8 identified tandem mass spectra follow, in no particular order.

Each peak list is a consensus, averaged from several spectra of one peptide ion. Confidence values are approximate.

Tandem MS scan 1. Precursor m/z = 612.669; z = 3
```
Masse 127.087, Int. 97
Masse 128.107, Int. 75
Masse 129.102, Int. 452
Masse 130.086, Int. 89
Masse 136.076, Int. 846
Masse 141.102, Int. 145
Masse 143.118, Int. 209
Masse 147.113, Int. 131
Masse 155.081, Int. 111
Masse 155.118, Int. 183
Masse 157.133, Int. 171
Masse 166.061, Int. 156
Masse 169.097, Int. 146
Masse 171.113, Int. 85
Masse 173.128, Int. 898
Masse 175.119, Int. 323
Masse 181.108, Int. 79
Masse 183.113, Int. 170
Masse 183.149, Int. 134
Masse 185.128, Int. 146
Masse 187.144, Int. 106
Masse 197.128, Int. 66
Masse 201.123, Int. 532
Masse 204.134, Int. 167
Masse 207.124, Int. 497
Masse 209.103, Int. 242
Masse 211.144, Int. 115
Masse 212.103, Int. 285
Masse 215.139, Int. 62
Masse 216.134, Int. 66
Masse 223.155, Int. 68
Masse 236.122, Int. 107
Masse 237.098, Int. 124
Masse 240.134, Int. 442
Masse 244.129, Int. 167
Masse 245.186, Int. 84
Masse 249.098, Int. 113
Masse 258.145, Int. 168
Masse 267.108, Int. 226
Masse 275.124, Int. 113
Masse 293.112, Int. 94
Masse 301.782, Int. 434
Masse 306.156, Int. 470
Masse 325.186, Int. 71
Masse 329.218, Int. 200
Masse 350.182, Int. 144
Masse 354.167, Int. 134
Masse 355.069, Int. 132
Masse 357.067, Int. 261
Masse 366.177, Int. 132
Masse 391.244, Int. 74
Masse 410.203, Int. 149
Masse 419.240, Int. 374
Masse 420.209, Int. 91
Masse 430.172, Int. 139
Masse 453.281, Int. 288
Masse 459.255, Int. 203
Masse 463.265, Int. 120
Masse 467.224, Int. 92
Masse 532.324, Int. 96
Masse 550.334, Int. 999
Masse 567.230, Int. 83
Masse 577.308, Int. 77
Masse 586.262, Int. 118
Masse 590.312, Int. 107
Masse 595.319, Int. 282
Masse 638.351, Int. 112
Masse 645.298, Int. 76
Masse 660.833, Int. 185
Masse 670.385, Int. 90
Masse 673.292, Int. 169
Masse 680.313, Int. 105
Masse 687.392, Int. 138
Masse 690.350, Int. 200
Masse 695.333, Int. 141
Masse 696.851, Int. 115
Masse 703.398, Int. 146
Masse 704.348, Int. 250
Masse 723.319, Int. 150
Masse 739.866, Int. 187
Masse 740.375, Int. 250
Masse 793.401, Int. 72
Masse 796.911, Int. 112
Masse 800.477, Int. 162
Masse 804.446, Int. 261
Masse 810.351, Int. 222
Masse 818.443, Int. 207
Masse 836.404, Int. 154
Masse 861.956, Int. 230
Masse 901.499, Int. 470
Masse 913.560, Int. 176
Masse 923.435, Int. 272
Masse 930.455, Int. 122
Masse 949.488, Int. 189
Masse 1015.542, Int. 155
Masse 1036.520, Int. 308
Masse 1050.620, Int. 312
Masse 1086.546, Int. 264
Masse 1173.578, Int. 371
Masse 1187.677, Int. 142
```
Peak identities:
ion	m/z
y2 +LL	245.19
y4 +HA	453.28
y5 +P	550.33
y6 +H	687.39
y7 +L	800.48
y8 +I	913.56
y9 +H	1050.62
y10 +H	1187.68
y14^2+	818.44
y15^2+ +S	861.96
b2 +LS	201.12
b3 +G	258.15
b8	923.44
b9 +I	1036.52
b2-H2O	183.11
b3-H2O	240.13
a2	173.13
int SGV	244.13
int PHA	306.16
int PHAL	419.24
int YEH	430.17
int YEHH	567.23
Imm-Y	136.08
Proposed sequence: LSGVYEHHILHPHALL
Conf.: 0.99
Alternatives: none close
Monoisotopic mass: 1834.9842 Da | Share of listed intensity explained: 38% | Cleavages seen: 11 of 15 | Source protein: Homoserine O-succinyltransferase (metAS, P07623) | Position in protein: 164-179

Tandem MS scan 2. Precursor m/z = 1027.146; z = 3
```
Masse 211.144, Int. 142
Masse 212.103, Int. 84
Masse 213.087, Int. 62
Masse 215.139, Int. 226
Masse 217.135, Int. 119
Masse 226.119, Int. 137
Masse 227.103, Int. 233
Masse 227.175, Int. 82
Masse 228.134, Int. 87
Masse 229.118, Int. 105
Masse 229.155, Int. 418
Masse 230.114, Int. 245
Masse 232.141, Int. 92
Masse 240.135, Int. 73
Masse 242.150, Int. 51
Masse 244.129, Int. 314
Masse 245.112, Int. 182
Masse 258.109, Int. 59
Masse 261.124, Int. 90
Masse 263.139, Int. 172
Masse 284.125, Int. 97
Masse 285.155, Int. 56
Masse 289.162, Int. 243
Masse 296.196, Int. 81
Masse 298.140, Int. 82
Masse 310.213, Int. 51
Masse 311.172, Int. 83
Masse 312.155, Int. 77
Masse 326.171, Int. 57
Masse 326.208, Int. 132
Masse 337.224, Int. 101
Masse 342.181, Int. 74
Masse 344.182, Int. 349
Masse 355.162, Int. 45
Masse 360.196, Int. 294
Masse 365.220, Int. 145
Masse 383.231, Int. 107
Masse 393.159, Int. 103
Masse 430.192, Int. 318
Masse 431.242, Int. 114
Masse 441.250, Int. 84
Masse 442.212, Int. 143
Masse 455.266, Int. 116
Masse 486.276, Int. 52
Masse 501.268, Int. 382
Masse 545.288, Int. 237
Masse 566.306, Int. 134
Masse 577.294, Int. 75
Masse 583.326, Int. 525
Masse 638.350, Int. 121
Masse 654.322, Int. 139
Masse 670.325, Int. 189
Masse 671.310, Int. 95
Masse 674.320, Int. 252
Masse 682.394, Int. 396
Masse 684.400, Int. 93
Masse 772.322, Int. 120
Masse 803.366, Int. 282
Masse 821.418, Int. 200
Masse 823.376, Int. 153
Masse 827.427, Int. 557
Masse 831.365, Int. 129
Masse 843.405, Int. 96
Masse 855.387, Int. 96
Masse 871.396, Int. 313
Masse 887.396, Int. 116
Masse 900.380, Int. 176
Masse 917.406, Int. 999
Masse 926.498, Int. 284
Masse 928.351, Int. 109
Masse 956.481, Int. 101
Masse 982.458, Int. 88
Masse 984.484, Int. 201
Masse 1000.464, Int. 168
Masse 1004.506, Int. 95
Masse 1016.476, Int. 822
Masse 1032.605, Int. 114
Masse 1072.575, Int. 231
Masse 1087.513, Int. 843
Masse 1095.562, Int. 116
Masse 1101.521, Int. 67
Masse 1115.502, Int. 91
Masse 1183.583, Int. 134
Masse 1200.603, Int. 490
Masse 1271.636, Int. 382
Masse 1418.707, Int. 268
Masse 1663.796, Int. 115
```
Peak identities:
ion	m/z
y2 +GR	232.14
y3 +G	289.16
y4 +A	360.20
y5 +A	431.24
y6 +N	545.29
y7 +E	674.32
y8 +E	803.37
y9 +N	917.41
y10 +V	1016.48
y11 +A	1087.51
y12 +L	1200.60
y13 +A	1271.64
y14 +F	1418.71
b4	430.19
b8	887.40
b9 +I	1000.46
b10 +D	1115.50
y9-NH3	900.38
y12-NH3	1183.58
b3-NH3	298.14
b9-H2O	982.46
int AVN	285.16
Proposed sequence: LSNDPM[+15.9949]NVIDWVNM[+15.9949]FALAVNEENAAGGR
Conf.: 0.95
Alternatives: none close
Monoisotopic mass: 3078.4175 Da | Share of listed intensity explained: 40% | Cleavages seen: 17 of 27 | Source protein: L-serine dehydratase 1 (sdaA, P16095) | Position in protein: 253-280

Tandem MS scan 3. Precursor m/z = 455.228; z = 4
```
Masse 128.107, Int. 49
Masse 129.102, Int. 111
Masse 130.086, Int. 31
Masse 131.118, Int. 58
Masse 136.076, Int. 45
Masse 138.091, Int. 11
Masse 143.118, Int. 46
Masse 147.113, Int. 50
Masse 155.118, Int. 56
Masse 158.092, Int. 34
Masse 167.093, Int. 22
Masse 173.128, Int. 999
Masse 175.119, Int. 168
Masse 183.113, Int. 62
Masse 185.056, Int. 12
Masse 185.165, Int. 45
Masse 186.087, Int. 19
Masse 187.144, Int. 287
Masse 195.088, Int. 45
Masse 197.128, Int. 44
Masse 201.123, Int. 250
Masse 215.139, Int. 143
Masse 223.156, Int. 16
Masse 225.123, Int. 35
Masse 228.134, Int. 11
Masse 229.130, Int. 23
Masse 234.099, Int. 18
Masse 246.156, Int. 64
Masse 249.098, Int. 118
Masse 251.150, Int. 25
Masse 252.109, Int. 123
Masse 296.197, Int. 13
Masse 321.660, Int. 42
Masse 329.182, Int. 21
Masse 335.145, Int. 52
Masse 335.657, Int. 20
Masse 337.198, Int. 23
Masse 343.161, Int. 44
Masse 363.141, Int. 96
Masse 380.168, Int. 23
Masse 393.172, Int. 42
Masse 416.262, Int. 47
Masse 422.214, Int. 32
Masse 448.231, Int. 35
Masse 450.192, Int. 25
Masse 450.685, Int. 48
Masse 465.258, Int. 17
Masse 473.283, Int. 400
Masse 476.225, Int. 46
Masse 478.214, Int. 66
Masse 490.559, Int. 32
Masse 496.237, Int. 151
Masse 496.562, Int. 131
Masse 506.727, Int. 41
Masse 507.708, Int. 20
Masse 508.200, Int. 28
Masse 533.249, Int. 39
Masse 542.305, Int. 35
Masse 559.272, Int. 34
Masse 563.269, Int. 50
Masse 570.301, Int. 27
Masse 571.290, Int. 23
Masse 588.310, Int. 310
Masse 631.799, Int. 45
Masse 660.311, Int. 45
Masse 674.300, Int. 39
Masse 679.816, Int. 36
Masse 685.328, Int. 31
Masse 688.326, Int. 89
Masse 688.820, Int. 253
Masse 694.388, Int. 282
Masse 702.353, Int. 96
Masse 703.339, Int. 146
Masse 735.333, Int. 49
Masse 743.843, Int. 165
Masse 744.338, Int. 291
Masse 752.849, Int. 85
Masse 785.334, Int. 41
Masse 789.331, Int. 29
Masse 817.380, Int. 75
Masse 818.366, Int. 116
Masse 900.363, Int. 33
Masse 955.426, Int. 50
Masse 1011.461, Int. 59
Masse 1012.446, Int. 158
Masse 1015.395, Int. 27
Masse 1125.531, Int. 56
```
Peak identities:
ion	m/z
y1 +R	175.12
y2 +A	246.16
y4 +GI	416.26
y5 +G	473.28
y6 +N[+0.9840]	588.31
y7 +N[+0.9840]	703.34
y8 +D	818.37
y9 +H	955.43
y9^2+	478.21
y10 +G	1012.45
y10^2+	506.73
y11 +L	1125.53
y11^2+	563.27
y12^2+ +H	631.80
y13^2+ +G	660.31
y14^2+ +G	688.82
y15^2+ +Q	752.85
b2 +LS	201.12
y1-NH3	158.09
y2-NH3	229.13
y6-NH3	571.29
y14-H2O^2+	679.82
y15-H2O^2+	743.84
y15-NH3^2+	744.34
b2-H2O	183.11
b3-H2O	296.20
a2	173.13
int GH-CO	167.09
int QG	186.09
int GH	195.09
int HL-CO	223.16
int GGI	228.13
int HL	251.15
int GGH	252.11
int SIQ	329.18
int N[+0.9840]GGI	343.16
int QGGH	380.17
Proposed sequence: LSIQGGHLGHDN[+0.9840]N[+0.9840]GGIAR
Conf.: 0.99
Alternatives: none close
Monoisotopic mass: 1816.8816 Da | Share of listed intensity explained: 59% | Cleavages seen: 15 of 17 | Source protein: Antigen 43 (flu, P39180) | Position in protein: 746-763

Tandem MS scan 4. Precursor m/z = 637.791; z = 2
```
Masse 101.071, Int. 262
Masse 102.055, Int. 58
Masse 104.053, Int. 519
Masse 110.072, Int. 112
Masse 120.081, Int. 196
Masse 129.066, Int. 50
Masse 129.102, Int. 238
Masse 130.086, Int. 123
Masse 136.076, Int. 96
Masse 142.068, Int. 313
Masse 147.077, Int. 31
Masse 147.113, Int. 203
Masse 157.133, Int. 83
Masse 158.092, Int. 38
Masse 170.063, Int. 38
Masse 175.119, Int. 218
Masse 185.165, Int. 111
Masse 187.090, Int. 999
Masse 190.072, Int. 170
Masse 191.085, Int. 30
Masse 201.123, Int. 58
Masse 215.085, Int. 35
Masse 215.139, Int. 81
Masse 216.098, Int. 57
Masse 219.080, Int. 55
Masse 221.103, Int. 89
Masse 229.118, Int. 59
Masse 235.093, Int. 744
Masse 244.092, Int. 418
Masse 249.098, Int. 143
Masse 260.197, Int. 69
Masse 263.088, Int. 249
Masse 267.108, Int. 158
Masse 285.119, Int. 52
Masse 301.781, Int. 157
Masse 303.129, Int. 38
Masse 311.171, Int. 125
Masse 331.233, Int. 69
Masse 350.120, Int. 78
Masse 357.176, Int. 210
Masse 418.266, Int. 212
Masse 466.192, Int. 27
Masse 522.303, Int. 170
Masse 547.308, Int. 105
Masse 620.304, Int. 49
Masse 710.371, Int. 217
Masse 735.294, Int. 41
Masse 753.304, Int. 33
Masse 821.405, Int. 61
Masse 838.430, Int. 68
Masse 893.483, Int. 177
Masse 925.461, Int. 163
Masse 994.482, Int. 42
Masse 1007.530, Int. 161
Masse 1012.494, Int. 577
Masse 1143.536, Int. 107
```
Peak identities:
ion	m/z
y1 +K	147.11
y2 +L	260.20
y3 +A	331.23
y4 +S	418.27
y5 +E	547.31
y6 +Y	710.37
y7 +Q	838.43
y8 +S	925.46
y9 +S	1012.49
y10 +M	1143.54
b2 +MM	263.09
b3 +S	350.12
y1-H2O	129.10
y1-NH3	130.09
y7-NH3	821.41
y9-H2O	994.48
a2	235.09
int MS-CO	191.09
int SQ	216.10
int MS	219.08
int SSQ-H2O	285.12
int SSQ	303.13
int SSQY	466.19
Imm-Q	101.07
Imm-E	102.06
Imm-M	104.05
Imm-Y	136.08
Proposed sequence: MMSSQYESALK
Conf.: 0.99
Alternatives: none close
Monoisotopic mass: 1273.5683 Da | Share of listed intensity explained: 50% | Cleavages seen: 10 of 10 | Source protein: Protein translocase subunit SecY (secY, P0AGA2) | Position in protein: 424-434

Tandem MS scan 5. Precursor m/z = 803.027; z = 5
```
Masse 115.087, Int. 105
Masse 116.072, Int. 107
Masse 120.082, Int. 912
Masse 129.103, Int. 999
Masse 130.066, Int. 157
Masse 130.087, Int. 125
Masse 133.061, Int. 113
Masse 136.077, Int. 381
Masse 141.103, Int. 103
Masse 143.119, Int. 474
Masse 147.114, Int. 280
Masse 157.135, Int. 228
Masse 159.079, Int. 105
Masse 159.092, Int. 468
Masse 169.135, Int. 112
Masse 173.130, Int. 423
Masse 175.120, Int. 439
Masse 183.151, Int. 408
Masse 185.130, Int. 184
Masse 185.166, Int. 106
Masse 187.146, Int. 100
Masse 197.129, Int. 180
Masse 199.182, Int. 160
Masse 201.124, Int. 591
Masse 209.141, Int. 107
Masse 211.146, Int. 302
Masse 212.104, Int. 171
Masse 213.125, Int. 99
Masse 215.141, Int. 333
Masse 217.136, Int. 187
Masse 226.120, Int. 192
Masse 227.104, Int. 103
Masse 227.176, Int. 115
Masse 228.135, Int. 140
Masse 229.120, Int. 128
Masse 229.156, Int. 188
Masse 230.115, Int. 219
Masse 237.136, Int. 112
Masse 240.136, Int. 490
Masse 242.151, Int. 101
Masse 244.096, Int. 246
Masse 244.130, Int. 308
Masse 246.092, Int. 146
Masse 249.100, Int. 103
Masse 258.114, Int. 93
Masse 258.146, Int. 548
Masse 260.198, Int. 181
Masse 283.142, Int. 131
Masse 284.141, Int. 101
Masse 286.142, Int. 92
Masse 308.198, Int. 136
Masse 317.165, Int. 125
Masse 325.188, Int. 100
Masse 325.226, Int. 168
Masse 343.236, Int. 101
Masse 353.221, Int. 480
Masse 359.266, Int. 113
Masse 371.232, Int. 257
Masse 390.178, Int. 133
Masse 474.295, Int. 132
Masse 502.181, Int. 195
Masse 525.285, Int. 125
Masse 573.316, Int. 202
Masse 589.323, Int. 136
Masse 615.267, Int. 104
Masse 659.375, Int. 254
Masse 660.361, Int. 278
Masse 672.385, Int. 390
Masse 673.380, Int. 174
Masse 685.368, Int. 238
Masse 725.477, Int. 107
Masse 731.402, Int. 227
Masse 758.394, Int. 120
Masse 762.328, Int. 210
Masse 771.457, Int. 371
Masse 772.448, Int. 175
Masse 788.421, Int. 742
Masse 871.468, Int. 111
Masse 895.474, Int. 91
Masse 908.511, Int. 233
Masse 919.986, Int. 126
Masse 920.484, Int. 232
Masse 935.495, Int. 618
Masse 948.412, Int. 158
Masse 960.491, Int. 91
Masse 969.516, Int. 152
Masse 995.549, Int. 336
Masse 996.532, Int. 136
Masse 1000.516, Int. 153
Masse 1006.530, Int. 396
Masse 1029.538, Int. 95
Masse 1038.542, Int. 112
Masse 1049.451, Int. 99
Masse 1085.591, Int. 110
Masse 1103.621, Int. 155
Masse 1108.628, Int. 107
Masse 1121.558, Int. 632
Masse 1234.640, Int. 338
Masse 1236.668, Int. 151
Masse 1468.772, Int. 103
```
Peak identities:
ion	m/z
y1 +R	175.12
y5	573.32
y6 +V	672.39
y7 +V	771.46
y8 +H	908.51
y9 +S	995.55
y10 +L	1108.63
y11 +Q	1236.67
y13 +MT	1468.77
y17^2+	919.99
y18^2+ +V	969.52
b3 +MGG	246.09
b8	758.39
b9 +L	871.47
b10 +E	1000.52
y12-H2O^2+	660.36
y19-NH3^2+	1029.54
b18-NH3^2+	960.49
Imm-W	159.09
y6 iso1	673.38
y7 iso1	772.45
y17^2+ iso1	920.48
Proposed sequence: MGGVDKGLLELNGKPLWQHVADALMTQLSHVVVNANR
Conf.: 0.90
Alternatives: none close
Monoisotopic mass: 4010.0982 Da | Share of listed intensity explained: 20% | Cleavages seen: 15 of 36 | Source protein: Molybdenum cofactor guanylyltransferase (mobA, P32173) | Position in protein: 20-56

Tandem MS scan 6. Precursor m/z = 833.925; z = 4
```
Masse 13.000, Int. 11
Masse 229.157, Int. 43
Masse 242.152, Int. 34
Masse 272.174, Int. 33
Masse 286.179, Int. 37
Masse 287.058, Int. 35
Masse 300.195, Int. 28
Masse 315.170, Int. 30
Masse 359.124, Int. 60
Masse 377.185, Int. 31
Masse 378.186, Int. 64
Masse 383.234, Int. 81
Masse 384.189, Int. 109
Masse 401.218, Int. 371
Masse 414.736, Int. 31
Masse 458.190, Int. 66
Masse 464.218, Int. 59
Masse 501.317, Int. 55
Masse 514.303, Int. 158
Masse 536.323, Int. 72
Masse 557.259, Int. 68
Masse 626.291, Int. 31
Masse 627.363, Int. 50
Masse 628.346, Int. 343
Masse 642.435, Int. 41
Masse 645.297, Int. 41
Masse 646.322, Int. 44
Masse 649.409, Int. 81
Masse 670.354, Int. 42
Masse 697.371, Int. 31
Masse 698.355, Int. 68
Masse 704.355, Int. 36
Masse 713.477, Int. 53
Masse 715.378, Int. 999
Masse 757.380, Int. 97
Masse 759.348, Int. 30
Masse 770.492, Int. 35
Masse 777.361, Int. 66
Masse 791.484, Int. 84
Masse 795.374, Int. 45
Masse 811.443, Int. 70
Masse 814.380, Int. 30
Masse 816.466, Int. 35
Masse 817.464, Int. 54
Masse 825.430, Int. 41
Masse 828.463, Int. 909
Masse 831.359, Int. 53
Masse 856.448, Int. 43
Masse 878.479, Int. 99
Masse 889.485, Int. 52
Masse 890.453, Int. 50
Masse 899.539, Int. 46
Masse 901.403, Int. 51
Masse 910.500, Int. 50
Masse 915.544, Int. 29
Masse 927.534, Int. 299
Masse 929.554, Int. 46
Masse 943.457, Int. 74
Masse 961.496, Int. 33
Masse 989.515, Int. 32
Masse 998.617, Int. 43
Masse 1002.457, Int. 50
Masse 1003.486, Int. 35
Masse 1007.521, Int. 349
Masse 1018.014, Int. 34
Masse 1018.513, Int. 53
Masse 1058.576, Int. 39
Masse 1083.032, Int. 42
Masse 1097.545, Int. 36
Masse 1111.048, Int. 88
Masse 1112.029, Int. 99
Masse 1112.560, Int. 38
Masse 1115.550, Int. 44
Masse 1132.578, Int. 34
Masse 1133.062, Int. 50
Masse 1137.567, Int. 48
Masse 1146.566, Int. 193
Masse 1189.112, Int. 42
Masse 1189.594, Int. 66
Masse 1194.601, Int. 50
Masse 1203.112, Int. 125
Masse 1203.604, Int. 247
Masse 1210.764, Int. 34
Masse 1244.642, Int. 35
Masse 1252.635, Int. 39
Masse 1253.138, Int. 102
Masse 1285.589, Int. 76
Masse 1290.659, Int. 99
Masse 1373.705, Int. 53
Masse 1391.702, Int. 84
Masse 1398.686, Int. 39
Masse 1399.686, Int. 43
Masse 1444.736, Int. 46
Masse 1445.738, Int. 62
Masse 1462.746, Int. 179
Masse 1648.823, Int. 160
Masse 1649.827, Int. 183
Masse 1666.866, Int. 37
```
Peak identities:
ion	m/z
y3 +PER	401.22
y4 +L	514.30
y5 +N	628.35
y6 +S	715.38
y7 +I	828.46
y7^2+	414.74
y8 +V	927.53
b3 +LVS	300.20
b5 +VH	536.32
b6 +I	649.41
b11^2+	646.32
b14 +TAW	1649.83
b17^2+ +KEE	1018.51
b18^2+ +E	1083.03
b21^2+ +GAL	1203.60
b22^2+ +V	1253.14
y3-NH3	384.19
y6-H2O	697.37
y6-NH3	698.36
y7-NH3	811.44
y8-NH3	910.50
y15-NH3	1666.87
b21-H2O^2+	1194.60
int GAL	242.15
int VSV	286.18
int ISN	315.17
Proposed sequence: LVSVHIN[+0.9840]DEPWTAWKEEEGALVISNLPER
Conf.: 0.90
Alternatives: none close
Monoisotopic mass: 3331.6725 Da | Share of listed intensity explained: 51% | Cleavages seen: 13 of 28 | Source protein: Aminopeptidase N (pepN, P04825) | Position in protein: 61-89

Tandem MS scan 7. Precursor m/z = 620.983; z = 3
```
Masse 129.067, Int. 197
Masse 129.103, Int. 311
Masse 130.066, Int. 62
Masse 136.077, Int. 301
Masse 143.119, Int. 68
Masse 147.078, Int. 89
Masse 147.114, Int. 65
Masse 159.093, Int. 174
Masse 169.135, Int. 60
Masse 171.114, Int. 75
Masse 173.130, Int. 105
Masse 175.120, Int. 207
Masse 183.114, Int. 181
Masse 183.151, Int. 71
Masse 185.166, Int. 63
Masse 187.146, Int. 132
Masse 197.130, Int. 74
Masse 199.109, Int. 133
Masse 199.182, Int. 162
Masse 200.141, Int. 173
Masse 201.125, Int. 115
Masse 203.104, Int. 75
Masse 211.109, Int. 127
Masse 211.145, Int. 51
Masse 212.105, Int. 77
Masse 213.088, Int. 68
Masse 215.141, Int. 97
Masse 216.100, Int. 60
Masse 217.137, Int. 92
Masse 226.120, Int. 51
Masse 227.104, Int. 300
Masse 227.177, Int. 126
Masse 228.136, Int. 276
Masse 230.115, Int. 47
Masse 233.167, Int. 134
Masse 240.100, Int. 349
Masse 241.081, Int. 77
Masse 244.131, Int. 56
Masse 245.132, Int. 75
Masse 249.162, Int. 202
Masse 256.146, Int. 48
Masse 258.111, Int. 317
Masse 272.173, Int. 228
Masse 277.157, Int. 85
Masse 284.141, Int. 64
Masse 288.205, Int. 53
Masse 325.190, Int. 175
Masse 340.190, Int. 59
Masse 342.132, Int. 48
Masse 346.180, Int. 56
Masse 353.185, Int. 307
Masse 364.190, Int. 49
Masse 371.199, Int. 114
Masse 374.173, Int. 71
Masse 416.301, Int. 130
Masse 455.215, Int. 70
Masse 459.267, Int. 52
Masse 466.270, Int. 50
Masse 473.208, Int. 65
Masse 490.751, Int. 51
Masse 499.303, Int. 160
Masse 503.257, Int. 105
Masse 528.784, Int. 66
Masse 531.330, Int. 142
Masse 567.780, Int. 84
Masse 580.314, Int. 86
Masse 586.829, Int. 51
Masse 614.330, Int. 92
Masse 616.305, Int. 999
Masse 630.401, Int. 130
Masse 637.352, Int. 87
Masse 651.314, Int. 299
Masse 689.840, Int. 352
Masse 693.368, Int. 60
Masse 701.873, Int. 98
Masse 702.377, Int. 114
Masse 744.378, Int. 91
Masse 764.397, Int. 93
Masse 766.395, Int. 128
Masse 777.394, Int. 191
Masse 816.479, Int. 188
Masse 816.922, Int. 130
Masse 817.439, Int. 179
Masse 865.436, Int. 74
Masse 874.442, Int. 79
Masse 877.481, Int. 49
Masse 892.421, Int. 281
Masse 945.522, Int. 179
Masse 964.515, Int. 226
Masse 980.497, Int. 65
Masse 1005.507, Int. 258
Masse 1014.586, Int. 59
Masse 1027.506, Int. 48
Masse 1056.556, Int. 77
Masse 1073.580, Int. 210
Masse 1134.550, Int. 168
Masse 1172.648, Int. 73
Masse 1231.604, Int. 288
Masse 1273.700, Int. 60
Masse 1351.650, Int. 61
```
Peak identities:
ion	m/z
y1 +R	175.12
y2 +I	288.21
y3 +K	416.30
y4 +D	531.33
y5 +V	630.40
y6 +W	816.48
y7 +E	945.52
y8 +Q	1073.58
y9 +V	1172.65
y9^2+	586.83
y10 +T	1273.70
y10^2+	637.35
y11^2+ +E	701.87
y12^2+ +E	766.40
y13^2+ +T	816.92
y14^2+ +N[+0.9840]	874.44
y3-NH3^2+	200.14
y8-NH3	1056.56
y8-NH3^2+	528.78
y11-NH3^2+	693.37
y14-H2O^2+	865.44
b2-H2O	211.11
a2	201.13
Imm-W	159.09
y11^2+ iso1	702.38
Proposed sequence: LN[+0.9840]TEETVQEWVDKIR
Conf.: 0.99
Alternatives: none close
Monoisotopic mass: 1859.9265 Da | Share of listed intensity explained: 22% | Cleavages seen: 14 of 14 | Source protein: Tyrosine--tRNA ligase (tyrS, P0AGJ9) | Position in protein: 91-105

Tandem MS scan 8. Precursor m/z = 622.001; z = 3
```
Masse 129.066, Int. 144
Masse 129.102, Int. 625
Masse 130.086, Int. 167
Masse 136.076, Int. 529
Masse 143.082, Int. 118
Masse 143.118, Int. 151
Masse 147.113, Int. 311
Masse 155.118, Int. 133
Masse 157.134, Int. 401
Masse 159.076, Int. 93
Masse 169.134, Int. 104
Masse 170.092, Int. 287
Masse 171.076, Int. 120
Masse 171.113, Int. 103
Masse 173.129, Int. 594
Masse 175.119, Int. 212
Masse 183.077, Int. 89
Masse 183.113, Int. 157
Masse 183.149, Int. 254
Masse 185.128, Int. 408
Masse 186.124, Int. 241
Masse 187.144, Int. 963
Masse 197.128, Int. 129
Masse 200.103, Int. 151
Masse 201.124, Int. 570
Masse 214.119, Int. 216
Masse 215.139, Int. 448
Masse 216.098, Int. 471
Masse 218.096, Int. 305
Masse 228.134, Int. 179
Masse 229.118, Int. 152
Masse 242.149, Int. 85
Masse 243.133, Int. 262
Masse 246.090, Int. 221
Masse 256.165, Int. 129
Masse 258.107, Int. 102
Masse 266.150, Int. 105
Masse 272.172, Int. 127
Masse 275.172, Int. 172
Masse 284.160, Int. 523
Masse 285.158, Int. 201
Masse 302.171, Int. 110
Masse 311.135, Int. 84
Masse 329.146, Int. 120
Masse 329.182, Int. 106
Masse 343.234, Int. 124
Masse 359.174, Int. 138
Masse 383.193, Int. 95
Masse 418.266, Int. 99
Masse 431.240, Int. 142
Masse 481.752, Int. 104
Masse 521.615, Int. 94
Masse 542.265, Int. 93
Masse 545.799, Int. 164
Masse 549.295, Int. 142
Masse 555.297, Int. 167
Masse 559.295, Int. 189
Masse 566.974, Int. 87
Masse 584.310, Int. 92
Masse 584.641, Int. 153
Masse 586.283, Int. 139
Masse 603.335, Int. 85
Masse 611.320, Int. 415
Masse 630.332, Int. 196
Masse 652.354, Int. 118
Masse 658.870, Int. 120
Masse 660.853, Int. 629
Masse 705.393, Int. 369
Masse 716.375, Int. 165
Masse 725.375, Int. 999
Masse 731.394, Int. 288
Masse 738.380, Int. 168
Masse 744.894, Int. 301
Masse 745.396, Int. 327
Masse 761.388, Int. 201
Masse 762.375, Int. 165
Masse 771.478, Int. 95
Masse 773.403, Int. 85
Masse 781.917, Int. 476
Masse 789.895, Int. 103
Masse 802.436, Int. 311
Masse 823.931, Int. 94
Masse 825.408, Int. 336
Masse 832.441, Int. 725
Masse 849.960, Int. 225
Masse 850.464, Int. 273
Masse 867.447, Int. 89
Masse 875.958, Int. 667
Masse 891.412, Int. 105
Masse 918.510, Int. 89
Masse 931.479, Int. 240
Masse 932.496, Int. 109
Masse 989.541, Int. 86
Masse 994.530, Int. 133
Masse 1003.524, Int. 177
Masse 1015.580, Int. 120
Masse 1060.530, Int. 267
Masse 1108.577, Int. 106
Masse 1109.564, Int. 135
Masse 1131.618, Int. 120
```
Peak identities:
ion	m/z
y1 +R	175.12
y2 +P	272.17
y7^2+	481.75
y8^2+ +K	545.80
y9^2+ +M	611.32
y10^2+ +V	660.85
y11^2+ +E	725.38
y12^2+ +L	781.92
y12^3+	521.62
y13^2+ +T	832.44
y13^3+	555.30
y14^2+ +S	875.96
y14^3+	584.31
b2 +LS	201.12
b3 +T	302.17
y11-H2O^2+	716.38
y12-NH3^2+	773.40
y13-NH3^2+	823.93
y14-NH3^2+	867.45
b2-H2O	183.11
b3-H2O	284.16
a2	173.13
prec^2+	932.50
Imm-Y	136.08
y14^3+ iso1	584.64
Proposed sequence: LSTLEVMKYFHSRPR
Conf.: 0.99
Alternatives: none close
Monoisotopic mass: 1862.9825 Da | Share of listed intensity explained: 35% | Cleavages seen: 10 of 14 | Source protein: Pyridoxine/pyridoxamine 5'-phosphate oxidase (pdxH, P0AFI7) | Position in protein: 121-135

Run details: The sample derives from Escherichia coli. Fragmented using HCD.